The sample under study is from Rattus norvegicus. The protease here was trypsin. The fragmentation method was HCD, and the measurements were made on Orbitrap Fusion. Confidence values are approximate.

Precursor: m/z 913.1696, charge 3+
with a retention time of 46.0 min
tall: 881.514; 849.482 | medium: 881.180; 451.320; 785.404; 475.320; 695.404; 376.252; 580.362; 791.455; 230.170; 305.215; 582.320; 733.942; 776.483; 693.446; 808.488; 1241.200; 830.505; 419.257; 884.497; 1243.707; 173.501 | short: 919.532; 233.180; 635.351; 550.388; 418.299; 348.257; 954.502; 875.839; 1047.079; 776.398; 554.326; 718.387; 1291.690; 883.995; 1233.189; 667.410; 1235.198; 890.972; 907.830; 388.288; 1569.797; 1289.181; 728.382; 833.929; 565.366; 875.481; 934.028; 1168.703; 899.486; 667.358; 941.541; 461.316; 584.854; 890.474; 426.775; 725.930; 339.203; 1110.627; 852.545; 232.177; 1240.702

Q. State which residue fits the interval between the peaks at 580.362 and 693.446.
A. Between the peaks lies a gap of 113.084, matching leucine or isoleucine (L/I), for which the residue mass is 113.084.

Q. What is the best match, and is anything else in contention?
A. [+304.2071]-K[+304.2071]DEESGGGSNPLQHLEK[+304.2071] - very high, 99%

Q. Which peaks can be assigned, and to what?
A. 451.320: y(1), 580.362: y(2), 693.446: y(3), 830.505: y(4), 1168.703: y(7), 584.854: y(7)^2, 852.545: b(2), 426.775: b(2)^2, 1110.627: b(4), 728.382: b(9)^2, 1569.797: b(10), 785.404: b(10)^2, 833.929: b(11)^2, 890.474: b(12)^2, 954.502: b(13)^2, 941.541: y(5)-NH3, 776.398: b(10)-H2O^2, 339.203: internal PLQ, 718.387: internal PLQHLE, 305.215: cleaved tag, 890.972: b(12)^2+i